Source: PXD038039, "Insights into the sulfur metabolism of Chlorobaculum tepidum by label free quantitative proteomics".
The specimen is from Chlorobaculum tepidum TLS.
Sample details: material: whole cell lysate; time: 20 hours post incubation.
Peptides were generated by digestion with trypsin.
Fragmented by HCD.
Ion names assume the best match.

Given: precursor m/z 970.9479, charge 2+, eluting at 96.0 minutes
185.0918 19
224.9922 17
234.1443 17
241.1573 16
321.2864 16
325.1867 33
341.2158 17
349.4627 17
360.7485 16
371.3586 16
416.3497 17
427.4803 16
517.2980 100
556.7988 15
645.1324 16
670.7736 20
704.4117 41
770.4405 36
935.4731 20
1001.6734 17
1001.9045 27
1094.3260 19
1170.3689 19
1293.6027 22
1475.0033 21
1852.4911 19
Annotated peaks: {"185.0918": "b2-H2O", "234.1443": "y2", "517.2980": "y5", "1293.6027": "y11"}
Putative IDs:
  TTM(ox)LGQTYDYAYPSVSK, probability 60%